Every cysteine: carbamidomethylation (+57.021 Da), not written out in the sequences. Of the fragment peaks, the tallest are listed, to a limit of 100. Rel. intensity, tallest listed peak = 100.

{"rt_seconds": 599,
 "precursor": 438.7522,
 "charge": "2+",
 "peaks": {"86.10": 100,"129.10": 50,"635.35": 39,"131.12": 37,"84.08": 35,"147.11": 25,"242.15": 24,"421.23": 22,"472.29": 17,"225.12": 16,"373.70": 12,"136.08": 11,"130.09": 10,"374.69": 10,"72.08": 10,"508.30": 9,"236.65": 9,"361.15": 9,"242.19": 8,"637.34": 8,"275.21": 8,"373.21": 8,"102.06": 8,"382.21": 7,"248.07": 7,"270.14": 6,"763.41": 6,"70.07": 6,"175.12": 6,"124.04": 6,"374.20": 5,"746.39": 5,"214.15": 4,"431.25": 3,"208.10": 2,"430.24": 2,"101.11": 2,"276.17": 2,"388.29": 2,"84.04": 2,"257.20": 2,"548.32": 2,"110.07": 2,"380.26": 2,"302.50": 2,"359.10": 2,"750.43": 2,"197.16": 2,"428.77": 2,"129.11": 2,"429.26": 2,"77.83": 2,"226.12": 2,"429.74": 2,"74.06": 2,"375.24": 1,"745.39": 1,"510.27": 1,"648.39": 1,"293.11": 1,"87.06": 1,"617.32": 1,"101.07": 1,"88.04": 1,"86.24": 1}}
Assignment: LQSCLKK (confident, 99%)
Calculated monoisotopic mass: 875.4899 Da
Mass error: -0.0 ppm
Explained intensity: 63%
Bonds covered: 6 of 6
Source protein: Transcription factor BTF3 (100114193, A0A7M7GC88)
Residues: 39-45
Order not shown by the fragments: none
Assigned peaks: {"84.04": "immonium Q-NH3", "84.08": "immonium K-NH3", "86.10": "immonium L/I", "101.07": "immonium Q", "101.11": "immonium K", "129.10": "y1-H2O", "130.09": "y1-NH3", "147.11": "y1", "214.15": "a2", "225.12": "b2-NH3", "242.15": "b2", "242.19": "internal LK", "248.07": "internal SC", "257.20": "y2-H2O", "275.21": "y2", "361.15": "internal SCL", "373.21": "y6-H2O^2", "382.21": "y6^2", "388.29": "y3", "429.74": "precursor-H2O^2", "430.24": "precursor-NH3^2", "548.32": "y4", "635.35": "y5", "746.39": "y6-NH3", "763.41": "y6"}

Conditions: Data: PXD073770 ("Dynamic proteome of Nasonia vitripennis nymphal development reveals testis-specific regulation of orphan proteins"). Biological source: Nasonia vitripennis. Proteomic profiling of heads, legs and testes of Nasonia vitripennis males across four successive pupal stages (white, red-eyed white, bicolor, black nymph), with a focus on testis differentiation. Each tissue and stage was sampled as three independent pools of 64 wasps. Digestion was done with trypsin. Instrument | Q Exactive HF.